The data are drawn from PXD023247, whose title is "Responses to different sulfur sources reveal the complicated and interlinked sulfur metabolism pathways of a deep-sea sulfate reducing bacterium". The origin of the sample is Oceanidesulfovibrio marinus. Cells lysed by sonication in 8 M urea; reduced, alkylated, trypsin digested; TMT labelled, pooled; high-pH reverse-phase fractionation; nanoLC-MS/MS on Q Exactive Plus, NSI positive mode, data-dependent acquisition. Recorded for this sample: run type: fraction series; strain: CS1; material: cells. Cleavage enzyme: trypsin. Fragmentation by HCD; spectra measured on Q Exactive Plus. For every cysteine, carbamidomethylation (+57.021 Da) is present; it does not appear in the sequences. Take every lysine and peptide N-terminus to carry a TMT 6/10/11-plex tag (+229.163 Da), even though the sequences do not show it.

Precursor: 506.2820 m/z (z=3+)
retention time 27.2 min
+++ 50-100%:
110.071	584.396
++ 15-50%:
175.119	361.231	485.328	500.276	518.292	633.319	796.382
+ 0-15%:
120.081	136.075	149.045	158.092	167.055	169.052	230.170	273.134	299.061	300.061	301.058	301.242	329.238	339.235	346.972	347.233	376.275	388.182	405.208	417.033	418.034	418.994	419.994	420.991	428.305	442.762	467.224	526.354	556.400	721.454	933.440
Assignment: VVGVHYDITER (confidence 99%)
Modifications: only the fixed ones
Formula: C65[13C]4H110N17[15N]O20
Theoretical neutral mass: 1515.8248 Da
Precursor error: -0.4 ppm
Bonds covered: 9 of 10
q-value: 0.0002
Precursor neutral mass: 1515.824 Da
Residues the ladder does not order: T9-E10
Annotation:
110.071: imm H
136.075: imm Y
158.092: y1-NH3
175.119: y1
230.170: cleaved tag
301.242: a1
329.238: b1
361.231: b5(2+)
388.182: y3-NH3
405.208: y3
428.305: b2
442.762: b6(2+)
467.224: y7(2+)
485.328: b3
500.276: b7(2+)
518.292: y4
556.400: a4
584.396: b4
633.319: y5
721.454: b5
796.382: y6
933.440: y7